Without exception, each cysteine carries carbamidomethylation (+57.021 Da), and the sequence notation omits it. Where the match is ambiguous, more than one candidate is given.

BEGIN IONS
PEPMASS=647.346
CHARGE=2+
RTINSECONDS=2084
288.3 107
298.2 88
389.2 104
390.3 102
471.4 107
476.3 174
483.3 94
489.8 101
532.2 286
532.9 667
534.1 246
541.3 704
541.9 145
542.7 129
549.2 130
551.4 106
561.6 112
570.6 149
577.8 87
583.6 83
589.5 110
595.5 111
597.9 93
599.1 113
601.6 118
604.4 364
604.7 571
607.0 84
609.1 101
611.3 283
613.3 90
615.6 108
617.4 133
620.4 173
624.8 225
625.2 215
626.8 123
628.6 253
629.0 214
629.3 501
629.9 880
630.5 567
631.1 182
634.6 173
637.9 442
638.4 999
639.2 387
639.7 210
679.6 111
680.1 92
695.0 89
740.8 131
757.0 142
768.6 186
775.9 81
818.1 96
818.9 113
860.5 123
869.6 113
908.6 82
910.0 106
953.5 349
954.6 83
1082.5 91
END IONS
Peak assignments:
638.4 precursor-H2O²⁺
541.3 y9²⁺
953.5 y8
768.6 y6
476.3 y4
288.3 y2
389.2 y3
597.9 y10²⁺
954.6 y8 isotope
Rank 1: VLQGQEYSTLR
P(correct): 0.99
Formula: C56H92N16O19
Intensity explained: 21%
Bond coverage: 7 of 10
Order not shown by the fragments: G4-Q5, E6-Y7, L10-R11

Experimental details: The biological source of the sample is Arabidopsis thaliana. The sample: strain: Col-0; material: seedlings; time: 12 days growth; extract: Strep-Tactin affinity purification of TST-AGO1 complexes. The protease used was trypsin. Which instrument and fragmentation? Orbitrap Fusion and CID. Low-resolution MS/MS; allow 0.5 m/z on fragment masses.